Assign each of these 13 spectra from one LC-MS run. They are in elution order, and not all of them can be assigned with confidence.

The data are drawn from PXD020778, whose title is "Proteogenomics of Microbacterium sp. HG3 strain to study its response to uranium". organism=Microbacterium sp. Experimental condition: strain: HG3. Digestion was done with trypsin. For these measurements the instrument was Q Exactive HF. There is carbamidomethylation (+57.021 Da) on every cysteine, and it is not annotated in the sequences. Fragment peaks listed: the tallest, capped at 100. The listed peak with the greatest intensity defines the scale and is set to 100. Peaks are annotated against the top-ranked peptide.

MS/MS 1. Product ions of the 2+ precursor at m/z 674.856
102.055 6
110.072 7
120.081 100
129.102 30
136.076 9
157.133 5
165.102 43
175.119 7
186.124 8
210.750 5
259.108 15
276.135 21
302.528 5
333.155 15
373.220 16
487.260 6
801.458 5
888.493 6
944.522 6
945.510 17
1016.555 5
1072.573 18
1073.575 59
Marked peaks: y1 at 175.119; y3 at 373.220; y4 at 487.260; y9 at 944.522; y11 at 1072.573; b2 at 276.135; b3 at 333.155; b2-NH3 at 259.108; immonium F at 120.081; y11 13C at 1073.575
Proposed peptide: FQGAGSSLINPTR selected as M+1 [highly likely]

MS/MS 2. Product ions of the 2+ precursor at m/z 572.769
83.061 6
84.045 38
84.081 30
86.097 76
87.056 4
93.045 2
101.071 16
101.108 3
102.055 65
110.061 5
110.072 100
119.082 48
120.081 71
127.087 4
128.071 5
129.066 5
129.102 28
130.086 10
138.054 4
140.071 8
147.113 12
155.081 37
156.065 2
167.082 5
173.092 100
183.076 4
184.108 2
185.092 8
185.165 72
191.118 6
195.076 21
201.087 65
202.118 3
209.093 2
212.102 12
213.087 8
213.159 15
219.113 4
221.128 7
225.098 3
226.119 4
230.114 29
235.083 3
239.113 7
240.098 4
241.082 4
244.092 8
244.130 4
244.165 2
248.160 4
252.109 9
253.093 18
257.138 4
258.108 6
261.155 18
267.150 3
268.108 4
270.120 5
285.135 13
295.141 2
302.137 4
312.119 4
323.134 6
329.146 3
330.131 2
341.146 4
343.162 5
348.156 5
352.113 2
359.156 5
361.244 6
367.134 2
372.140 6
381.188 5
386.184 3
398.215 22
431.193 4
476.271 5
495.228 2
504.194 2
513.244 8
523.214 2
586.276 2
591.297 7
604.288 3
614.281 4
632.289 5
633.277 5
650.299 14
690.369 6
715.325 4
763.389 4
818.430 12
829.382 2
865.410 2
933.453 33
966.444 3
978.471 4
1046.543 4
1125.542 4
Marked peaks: no assignments
Proposed peptide: no peptide assigned
Several fragments fit a peptide of similar m/z: VIDGAVDDLTK, 2+, precursor 573.31. Ions: y1 at 147.113; b2 at 213.159; y2 at 248.160; y3 at 361.244; y4 at 476.271; y5 at 591.297; y6 at 690.369; y8 at 818.430; y9 at 933.453; y10 at 1046.543

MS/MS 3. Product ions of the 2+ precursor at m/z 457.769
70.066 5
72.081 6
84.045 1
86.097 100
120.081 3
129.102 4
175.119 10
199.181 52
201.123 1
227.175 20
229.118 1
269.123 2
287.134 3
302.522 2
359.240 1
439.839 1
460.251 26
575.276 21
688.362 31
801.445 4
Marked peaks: y1 at 175.119; y4 at 460.251; y5 at 575.276; y6 at 688.362; y7 at 801.445; b2 at 227.175; y2-NH3 at 287.134; a2 at 199.181; internal ID-CO at 201.123; internal ID at 229.118; immonium V at 72.081; immonium E-H2O at 84.045; immonium L/I at 86.097
Proposed peptide: LLIDGVER [highly likely]

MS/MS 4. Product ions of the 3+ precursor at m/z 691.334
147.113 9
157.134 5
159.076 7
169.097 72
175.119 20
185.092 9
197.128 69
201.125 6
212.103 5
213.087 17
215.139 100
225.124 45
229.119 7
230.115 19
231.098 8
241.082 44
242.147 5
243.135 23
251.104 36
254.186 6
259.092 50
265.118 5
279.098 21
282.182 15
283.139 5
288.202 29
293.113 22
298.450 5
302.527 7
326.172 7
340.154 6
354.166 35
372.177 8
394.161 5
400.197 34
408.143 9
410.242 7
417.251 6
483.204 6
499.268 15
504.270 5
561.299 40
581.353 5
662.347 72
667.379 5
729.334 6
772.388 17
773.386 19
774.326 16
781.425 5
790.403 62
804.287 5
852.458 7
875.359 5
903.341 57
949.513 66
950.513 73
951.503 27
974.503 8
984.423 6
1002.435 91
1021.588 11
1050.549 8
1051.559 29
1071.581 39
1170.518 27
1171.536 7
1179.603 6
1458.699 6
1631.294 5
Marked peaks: no assignments
Proposed peptide: no confident match
Several fragments fit a peptide of similar m/z: VYHVCDEVPAIQTGSEIR, 3+, precursor 691.67. Ions: y1 at 175.119; y2 at 288.202; b3 at 400.197; b4 at 499.268; y5 at 561.299; y6 at 662.347; b6 at 774.326; y7 at 790.403; b8 at 1002.435; y10 at 1071.581; b10 at 1170.518

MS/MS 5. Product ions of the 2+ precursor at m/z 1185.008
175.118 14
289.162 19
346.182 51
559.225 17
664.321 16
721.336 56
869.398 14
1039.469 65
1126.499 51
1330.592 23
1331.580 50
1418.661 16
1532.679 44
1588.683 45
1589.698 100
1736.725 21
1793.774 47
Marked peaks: no assignments
Proposed peptide: no peptide assigned

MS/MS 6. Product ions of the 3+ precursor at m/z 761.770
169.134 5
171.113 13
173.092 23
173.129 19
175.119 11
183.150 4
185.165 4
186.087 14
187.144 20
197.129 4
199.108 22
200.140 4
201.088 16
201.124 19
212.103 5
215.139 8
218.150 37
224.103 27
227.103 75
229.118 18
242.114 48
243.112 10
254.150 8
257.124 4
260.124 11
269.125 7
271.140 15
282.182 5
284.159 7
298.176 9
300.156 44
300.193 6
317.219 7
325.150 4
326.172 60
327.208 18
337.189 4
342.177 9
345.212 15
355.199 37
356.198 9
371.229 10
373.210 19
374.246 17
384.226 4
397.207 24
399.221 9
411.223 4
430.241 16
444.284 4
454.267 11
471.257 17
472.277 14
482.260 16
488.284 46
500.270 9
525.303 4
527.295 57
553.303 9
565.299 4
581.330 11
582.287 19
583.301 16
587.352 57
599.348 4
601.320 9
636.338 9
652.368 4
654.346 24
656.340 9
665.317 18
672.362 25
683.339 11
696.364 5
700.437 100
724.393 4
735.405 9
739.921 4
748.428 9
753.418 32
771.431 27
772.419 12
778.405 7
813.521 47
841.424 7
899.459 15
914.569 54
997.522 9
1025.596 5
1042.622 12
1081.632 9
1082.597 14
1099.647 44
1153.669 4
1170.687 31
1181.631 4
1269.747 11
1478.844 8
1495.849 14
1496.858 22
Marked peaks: no assignments
Proposed peptide: unknown

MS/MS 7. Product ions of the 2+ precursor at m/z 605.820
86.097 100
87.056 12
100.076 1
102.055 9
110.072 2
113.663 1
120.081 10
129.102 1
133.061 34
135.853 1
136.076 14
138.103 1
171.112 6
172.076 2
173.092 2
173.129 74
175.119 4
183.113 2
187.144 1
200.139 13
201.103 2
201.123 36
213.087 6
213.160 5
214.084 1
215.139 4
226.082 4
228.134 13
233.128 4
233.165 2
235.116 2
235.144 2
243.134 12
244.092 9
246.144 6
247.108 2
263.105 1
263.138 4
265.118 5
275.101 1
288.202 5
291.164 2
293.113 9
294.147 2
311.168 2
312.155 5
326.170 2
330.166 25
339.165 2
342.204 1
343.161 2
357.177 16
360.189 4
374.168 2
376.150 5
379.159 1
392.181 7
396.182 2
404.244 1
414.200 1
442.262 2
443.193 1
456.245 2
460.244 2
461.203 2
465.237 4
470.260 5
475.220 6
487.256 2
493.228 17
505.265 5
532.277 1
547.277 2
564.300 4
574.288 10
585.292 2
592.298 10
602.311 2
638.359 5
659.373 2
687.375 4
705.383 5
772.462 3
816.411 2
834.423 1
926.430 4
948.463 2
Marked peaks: no assignments
Proposed peptide: unidentified

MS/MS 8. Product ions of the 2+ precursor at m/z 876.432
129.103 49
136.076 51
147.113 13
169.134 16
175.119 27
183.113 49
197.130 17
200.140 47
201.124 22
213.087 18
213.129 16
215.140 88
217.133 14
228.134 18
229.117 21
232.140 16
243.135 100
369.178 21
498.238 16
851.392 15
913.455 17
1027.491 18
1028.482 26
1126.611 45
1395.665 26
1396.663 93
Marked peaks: no assignments
Proposed peptide: not identified

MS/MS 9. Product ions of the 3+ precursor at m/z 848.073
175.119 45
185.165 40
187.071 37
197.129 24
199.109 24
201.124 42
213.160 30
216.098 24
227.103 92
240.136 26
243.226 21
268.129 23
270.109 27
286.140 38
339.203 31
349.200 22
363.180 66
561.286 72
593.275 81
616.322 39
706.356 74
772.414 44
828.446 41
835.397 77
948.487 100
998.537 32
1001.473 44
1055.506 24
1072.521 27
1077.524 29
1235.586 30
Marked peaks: no assignments
Proposed peptide: unassigned
Several fragments fit a peptide of similar m/z: EGVVTVEESQTFGTELELTEGMR, 3+, precursor 847.74. Ions: y1 at 175.119; b2 at 187.071; b3 at 286.140; y3 at 363.180; y5 at 593.275; y6 at 706.356; y7 at 835.397; y8 at 948.487; y9 at 1077.524; y11 at 1235.586

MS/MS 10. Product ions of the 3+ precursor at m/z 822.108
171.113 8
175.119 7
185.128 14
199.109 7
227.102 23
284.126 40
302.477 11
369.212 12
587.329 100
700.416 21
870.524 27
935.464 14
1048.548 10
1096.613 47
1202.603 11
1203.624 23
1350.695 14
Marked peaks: no assignments
Proposed peptide: unassigned
Several fragments fit a peptide of similar m/z: ALAGGEDHALLATFPEGLLPPAFR, 3+, precursor 821.77. Ions: y1 at 175.119; b2 at 185.128; y5 at 587.329; y6 at 700.416; y8 at 870.524; b10 at 935.464; b11 at 1048.548; y10 at 1096.613

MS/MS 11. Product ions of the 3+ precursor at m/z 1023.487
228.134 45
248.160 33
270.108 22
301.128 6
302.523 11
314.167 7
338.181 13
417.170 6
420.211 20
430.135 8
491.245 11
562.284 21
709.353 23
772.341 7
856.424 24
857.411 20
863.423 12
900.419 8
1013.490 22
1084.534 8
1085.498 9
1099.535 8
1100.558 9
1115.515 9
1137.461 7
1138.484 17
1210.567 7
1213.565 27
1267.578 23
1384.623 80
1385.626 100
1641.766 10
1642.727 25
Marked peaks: no assignments
Proposed peptide: not identified
Several fragments fit a peptide of similar m/z: NLSEAEQAGLAELVGAEPGDCVFFAAGDTK, 3+, precursor 1022.82. Ions: b2 at 228.134; y2 at 248.160; y4 at 420.211; y5 at 491.245; y6 at 562.284; y7 at 709.353; y8 at 856.424; b10 at 1013.490; b11 at 1084.534; y10 at 1115.515; b12 at 1213.565; y13 at 1384.623

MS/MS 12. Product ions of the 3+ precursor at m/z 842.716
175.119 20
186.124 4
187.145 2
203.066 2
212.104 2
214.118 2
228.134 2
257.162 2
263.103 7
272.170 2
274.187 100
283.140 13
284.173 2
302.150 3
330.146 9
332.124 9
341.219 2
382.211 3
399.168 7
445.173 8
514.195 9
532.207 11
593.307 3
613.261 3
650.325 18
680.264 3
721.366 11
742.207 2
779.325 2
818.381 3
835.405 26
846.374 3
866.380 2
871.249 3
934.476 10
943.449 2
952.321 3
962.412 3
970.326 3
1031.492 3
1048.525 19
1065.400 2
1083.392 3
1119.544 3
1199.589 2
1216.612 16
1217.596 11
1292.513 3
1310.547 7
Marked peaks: no assignments
Proposed peptide: none found

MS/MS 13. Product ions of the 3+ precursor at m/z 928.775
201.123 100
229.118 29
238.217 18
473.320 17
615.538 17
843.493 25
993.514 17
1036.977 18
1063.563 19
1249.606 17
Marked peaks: y4 at 473.320; y10 at 1063.563; y12 at 1249.606; b2 at 229.118; a2 at 201.123
Proposed peptide: DLTSDVELLGETM(ox)DDAAGEAFDKVAR [about even]